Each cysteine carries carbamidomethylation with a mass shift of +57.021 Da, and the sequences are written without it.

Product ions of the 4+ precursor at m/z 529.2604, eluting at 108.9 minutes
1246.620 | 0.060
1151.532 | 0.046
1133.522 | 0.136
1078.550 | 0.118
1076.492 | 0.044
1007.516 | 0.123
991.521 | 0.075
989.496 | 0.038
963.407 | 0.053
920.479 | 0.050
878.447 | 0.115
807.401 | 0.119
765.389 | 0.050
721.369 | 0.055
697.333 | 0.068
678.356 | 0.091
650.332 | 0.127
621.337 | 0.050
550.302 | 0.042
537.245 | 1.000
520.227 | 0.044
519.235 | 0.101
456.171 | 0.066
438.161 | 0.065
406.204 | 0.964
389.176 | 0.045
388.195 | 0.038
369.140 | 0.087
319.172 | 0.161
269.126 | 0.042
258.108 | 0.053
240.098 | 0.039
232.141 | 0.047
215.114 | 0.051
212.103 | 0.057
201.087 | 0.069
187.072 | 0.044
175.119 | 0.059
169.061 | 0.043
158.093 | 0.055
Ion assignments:
175.119: y1 +R
232.141: y2 +G
319.172: y3 +S
406.204: y4 +S
537.245: y5 +M
269.126: y5(2+)
650.332: y6 +L
721.369: y7 +A
187.072: b2 +EG
258.108: b3 +A
1151.532: b11
697.333: b13(2+) +LE
158.093: y1-NH3
215.114: y2-NH3
388.195: y4-H2O
389.176: y4-NH3
519.235: y5-H2O
169.061: b2-H2O
240.098: b3-H2O
369.140: b4-H2O
456.171: b5-H2O
1076.492: b10-H2O
1133.522: b11-H2O
201.087: int. AE
Possible sequences:
1. EGAESLEQHLGLEALMSSGR, 0.99
Molecular formula: C87H144N26O33S
Cleavages seen: 10 of 19
Taxon: Homo sapiens
Order not shown by the fragments: E1-G2, E4-G11, L12-E13

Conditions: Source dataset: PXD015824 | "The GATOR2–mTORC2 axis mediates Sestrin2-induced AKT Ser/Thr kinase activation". Organism of origin: Homo sapiens. The proteins had been digested by trypsin. Mass spectrometer Orbitrap Fusion, fragmentation HCD.